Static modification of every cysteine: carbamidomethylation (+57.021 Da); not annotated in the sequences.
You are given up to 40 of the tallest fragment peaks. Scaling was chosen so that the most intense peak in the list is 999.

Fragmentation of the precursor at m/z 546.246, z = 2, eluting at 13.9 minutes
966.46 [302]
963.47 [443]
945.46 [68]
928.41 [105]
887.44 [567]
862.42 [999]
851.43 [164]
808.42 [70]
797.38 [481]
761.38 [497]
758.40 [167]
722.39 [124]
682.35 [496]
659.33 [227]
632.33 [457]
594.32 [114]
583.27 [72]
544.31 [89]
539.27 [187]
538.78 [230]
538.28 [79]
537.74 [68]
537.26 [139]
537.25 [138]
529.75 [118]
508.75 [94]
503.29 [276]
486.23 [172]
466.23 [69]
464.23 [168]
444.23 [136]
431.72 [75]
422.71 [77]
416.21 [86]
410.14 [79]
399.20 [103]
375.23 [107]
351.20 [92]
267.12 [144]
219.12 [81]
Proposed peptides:
1. YMDPVSHDK (prob. 99%)
Modified residues: none; Molecular formula: C47H70N12O16S; Share of listed intensity explained: 19%; Bond coverage: 5 of 8; Residues whose order the peaks leave open: P4-V5, H7-K9
Identified fragments: 267.12: a2 | 399.20: y3 | 410.14: b3 | 486.23: y4 | 682.35: y6 | 797.38: y7 | 928.41: y8

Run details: This sample is of Flavobacterium sp. F52 origin. Experimental condition: strain: DSM2064 (UW101); material: whole cells; medium: minimal A medium with xyloglucan. Protease for the digest: trypsin. The spectra were recorded on Orbitrap Fusion.